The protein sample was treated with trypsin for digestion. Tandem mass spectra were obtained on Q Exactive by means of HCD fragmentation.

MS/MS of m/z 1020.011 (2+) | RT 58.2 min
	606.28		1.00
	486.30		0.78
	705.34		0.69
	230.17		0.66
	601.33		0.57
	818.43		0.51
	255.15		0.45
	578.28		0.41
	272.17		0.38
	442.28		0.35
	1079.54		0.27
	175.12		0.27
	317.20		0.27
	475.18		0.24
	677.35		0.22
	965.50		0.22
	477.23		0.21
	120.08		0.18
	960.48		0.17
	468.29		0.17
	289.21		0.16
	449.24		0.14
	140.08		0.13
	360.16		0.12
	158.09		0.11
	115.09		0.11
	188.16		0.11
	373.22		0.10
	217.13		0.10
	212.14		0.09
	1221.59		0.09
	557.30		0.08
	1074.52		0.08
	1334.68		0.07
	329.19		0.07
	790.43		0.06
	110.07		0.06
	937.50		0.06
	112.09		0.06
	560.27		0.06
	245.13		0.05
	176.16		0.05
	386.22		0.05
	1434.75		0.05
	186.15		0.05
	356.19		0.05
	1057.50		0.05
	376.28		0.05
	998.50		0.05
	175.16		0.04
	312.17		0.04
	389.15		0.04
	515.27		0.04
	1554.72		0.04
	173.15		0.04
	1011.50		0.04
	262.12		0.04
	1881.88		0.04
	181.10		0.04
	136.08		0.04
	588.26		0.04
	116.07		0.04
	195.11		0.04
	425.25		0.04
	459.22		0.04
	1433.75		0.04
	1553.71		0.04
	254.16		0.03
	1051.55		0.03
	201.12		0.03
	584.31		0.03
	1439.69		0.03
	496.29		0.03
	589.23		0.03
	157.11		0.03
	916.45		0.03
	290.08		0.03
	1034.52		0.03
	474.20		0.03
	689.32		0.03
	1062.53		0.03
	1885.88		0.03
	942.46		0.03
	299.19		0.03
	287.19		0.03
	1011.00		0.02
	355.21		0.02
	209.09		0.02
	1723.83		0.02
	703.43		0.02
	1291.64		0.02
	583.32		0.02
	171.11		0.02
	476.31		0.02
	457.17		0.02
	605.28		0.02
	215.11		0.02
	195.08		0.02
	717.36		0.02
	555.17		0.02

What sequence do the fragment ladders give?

Precursor m/z = 1020.011, charge = 2+, neutral mass = 2038.007 Da.

The y ladder begins at 19.018 (water plus a proton) and is read from the C-terminus:
y1 175.12: +156.10 = R
y2 272.17: +97.05 = P
y3 373.22: +101.05 = T
y4 486.30: +113.08 = L/I
y5 601.33: +115.03 = D
y(n) 960.48: +359.15 = unidentified residues
y(n) 1074.52: +114.04 = N
y(n) 1221.59: +147.07 = F
y(n) 1334.68: +113.09 = L/I
y(n) 1433.75: +99.07 = V
From: last y ion; to: whole peptide (MH+); difference: 605.26 = unidentified residues

b series | from N-terminus | start H+ (1.007):
b1 317.20: +316.19 = S with the terminal +229.16
b2 477.23: +160.03 = C(+57.02)
b3 606.28: +129.05 = E
b4 705.34: +99.06 = V
b5 818.43: +113.09 = L/I
b6 965.50: +147.07 = F
b7 1079.54: +114.04 = N
b(n) 1553.71: +474.17 = unidentified residues

Together the steps give [+229.1629]-SC[+57.0215]EVLFN<gap 359.15>DLTPR, with each open stretch written as its mass. L stands for leucine or isoleucine, which have the same mass.

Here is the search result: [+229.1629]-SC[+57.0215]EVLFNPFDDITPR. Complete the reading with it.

Gap 359.15 -> PFD (359.148)
The peptide's calculated mass is 2038.003 Da.

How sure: near certain, 99%
Explained peaks: b3 = 606.28, y4 = 486.30, b4 = 705.34, whole tag = 230.17, y5 = 601.33, b5 = 818.43, y2-NH3 = 255.15, a3 = 578.28, y2 = 272.17, b7 = 1079.54, y1 = 175.12, b1 = 317.20, int(PFDD) = 475.18, a4 = 677.35, b6 = 965.50, b2 = 477.23, Imm-F = 120.08, y8 = 960.48, y4-H2O = 468.29, a1 = 289.21, a2 = 449.24, int(PFD) = 360.16, y1-NH3 = 158.09, y3 = 373.22, int(PF-CO) = 217.13, y10 = 1221.59, y9 = 1074.52, y11 = 1334.68, a5 = 790.43, a6 = 937.50, Imm-R-NH3 = 112.09, int(PF) = 245.13, y12 isotope = 1434.75, y3-NH3 = 356.19, y9-NH3 = 1057.50, int(C[+57.0215]EV) = 389.15, b11 isotope = 1554.72, precursor-NH3^2+ = 1011.50, int(FN) = 262.12, b3-H2O = 588.26, b2-H2O = 459.22, y12 = 1433.75, b11 = 1553.71, y2-H2O = 254.16, a7 = 1051.55, y5-NH3 = 584.31, y1-H2O = 157.11, int(C[+57.0215]E) = 290.08, int(NPFD) = 474.20, int(PFDDIT) = 689.32, y8-H2O = 942.46, precursor-H2O^2+ = 1011.00, y3-H2O = 355.21, y5-H2O = 583.32